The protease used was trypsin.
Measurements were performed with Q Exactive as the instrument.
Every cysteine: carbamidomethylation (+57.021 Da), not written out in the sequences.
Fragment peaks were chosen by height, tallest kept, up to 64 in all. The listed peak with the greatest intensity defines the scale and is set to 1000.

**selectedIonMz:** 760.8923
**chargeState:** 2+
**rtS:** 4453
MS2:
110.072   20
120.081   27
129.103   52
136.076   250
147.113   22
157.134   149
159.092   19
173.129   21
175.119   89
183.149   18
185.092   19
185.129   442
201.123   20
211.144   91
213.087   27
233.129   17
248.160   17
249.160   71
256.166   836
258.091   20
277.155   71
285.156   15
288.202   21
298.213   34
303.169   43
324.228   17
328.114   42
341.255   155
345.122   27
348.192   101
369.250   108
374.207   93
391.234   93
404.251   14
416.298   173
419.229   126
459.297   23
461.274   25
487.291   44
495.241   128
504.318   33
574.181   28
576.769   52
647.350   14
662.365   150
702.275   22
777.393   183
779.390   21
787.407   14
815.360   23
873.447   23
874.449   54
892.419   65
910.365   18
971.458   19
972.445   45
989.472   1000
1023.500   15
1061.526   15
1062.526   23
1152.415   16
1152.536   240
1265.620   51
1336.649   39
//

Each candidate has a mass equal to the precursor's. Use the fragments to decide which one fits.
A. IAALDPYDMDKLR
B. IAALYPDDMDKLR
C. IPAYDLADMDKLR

B (IAALYPDDMDKLR).

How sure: near certain, 99%
Annotated peaks: 136.076 [imm Y]; 157.134 [a2+]; 175.119 [y1+]; 185.092 [int(PD-CO)]; 185.129 [b2+]; 213.087 [int(PD)]; 249.160 [int(LY-CO)]; 256.166 [b3+]; 277.155 [int(LY)]; 288.202 [y2+]; 328.114 [int(PDD)]; 341.255 [a4+]; 348.192 [int(ALY)]; 369.250 [b4+]; 374.207 [int(LYP)]; 416.298 [y3+]; 419.229 [int(AALY)]; 495.241 [y8++]; 574.181 [int(PDDMD)]; 576.769 [y9++]; 662.365 [y5+]; 702.275 [int(PDDMDK)]; 777.393 [y6+]; 892.419 [y7+]; 971.458 [y8-H2O+]; 972.445 [b9-H2O+]; 989.472 [y8+]; 1152.536 [y9+]; 1265.620 [y10+]; 1336.649 [y11+]